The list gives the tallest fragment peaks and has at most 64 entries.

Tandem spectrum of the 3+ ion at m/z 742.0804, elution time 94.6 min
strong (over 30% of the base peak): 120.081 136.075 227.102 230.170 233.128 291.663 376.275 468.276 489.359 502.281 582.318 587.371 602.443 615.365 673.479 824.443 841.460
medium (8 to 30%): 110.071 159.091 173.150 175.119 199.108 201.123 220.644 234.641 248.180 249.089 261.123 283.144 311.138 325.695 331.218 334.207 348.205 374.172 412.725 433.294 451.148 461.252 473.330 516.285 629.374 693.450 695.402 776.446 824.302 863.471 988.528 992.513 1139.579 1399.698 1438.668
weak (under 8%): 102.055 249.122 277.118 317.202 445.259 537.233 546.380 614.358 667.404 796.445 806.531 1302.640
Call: (tmt)-SQGIPEFYGDDIALLK(tmt) 0.99
Calculated monoisotopic mass: 2223.2193 Da | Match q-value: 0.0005 | Source protein: Complement C2 (C2, Q3SYW2) | Protein's organism: Bos taurus
Assignments: 102.055 immonium E, 120.081 immonium F, 136.075 immonium Y, 199.108 internal-PE-28, 227.102 internal-PE, 230.170 tag ion, 249.122 internal-EF-28, 277.118 internal-EF, 283.144 internal-FY-28, 311.138 internal-FY, 317.202 b1, 374.172 internal-PEF, 376.275 y1, 445.259 b2, 451.148 internal-YGDD, 489.359 y2, 502.281 b3, 537.233 internal-PEFY, 587.371 a4, 602.443 y3, 615.365 b4, 673.479 y4, 841.460 b6, 988.528 b7, 1438.668 b11
Another precursor seems to contribute: (tmt)-THNLEPYFESFINNLR (3+, m/z 741.72): 175.119 y1, 468.276 b2, 516.285 y4, 582.318 b3, 629.374 y5, 695.402 b4, 824.443 b5, 863.471 y7, 992.513 y8, 1139.579 y9, 1302.640 y10, 1399.698 y11

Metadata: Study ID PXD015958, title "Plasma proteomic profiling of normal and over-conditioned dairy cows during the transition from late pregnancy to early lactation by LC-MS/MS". Biological source: Bos taurus. Sample conditions: strain: Holstein; material: blood plasma. The proteins underwent trypsin digestion. The peptides were measured on Q Exactive Plus.